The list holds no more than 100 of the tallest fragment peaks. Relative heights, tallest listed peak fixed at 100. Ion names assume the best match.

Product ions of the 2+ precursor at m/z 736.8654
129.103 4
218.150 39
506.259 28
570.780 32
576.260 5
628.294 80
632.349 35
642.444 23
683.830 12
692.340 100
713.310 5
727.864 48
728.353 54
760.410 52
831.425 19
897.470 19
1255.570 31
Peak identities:
218.150,y2 +KA
576.260,y5 +NED
632.349,b5
760.410,b6 +Q
897.470,b7 +H
506.259,b8++ +N
570.780,b9++ +E
1255.570,b10 +D
628.294,b10++
692.340,b11++ +K
683.830,b11-NH3++
727.864,parent-H2O++
728.353,parent-NH3++
Candidate peptides:
- YRQALQHNEDKA, probability 99%
Modified residues: none
Molecular formula: C62H97N21O21
Calculated monoisotopic mass: 1471.7168 Da
Intensity explained: 91%
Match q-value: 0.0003
Residues the ladder does not order: Y1-L5

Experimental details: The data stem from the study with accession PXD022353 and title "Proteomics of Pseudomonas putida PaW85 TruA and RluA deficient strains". The material is from Pseudomonas putida KT2440. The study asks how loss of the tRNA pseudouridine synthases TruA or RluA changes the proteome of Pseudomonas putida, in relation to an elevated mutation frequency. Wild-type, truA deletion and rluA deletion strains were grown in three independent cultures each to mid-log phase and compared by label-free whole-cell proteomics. Sample details: strain: PaW85 (KT2440 isogenic); material: whole cells; genotype: rluA deletion; medium: M9 glucose + casamino acids; time: mid-log phase. Enzymatic digestion was performed using trypsin. The measurements were made on LTQ Orbitrap XL.